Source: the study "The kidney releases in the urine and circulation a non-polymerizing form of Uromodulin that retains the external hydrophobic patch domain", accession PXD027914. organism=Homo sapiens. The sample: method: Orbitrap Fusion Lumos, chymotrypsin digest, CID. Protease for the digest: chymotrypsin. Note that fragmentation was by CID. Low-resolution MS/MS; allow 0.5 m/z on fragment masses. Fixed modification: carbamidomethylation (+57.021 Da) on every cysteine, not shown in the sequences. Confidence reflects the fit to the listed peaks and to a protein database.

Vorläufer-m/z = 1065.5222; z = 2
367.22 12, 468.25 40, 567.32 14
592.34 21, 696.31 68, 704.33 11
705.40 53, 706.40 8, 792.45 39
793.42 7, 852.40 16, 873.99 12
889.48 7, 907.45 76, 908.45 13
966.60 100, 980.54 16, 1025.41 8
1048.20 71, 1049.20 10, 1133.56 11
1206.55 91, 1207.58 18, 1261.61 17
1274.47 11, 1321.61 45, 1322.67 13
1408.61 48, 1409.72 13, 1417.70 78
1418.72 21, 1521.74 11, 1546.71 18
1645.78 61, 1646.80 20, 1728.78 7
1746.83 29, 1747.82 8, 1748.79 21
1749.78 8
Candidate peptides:
#1 QGPVNLLSDPEQGVEVTGQY (confident, 99%)
PTMs: none | Formula: C92H144N24O34 | Monoisotopic mass: 2129.0277 Da | Precursor mass error: +1.0 ppm | Share of listed intensity explained: 80% | Bond coverage: 11 of 19 | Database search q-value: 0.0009 | Protein's organism: Homo sapiens
Labelled peaks:
367.22 12 [y3], 468.25 40 [y4], 567.32 14 [y5]
592.34 21 [b6-NH3], 696.31 68 [y6], 704.33 11 [b7-H2O]
705.40 53 [b7-NH3], 706.40 8 [b7-NH3 isotope], 792.45 39 [b8-NH3]
793.42 7 [b8-NH3 isotope], 852.40 16 [y8], 873.99 12 [none]
889.48 7 [none], 907.45 76 [b9-NH3], 908.45 13 [b9-NH3 isotope]
966.60 100 [none], 980.54 16 [y9], 1025.41 8 [none]
1048.20 71 [none], 1049.20 10 [none], 1133.56 11 [b11-NH3]
1206.55 91 [y11], 1207.58 18 [y11 isotope], 1261.61 17 [b12-NH3]
1274.47 11 [none], 1321.61 45 [y12], 1322.67 13 [y12 isotope]
1408.61 48 [y13], 1409.72 13 [y13 isotope], 1417.70 78 [b14-NH3]
1418.72 21 [b14-NH3 isotope], 1521.74 11 [y14], 1546.71 18 [b15-NH3]
1645.78 61 [b16-NH3], 1646.80 20 [b16-NH3 isotope], 1728.78 7 [none]
1746.83 29 [b17-NH3], 1747.82 8 [b17-NH3 isotope], 1748.79 21 [y16]
1749.78 8 [y16 isotope]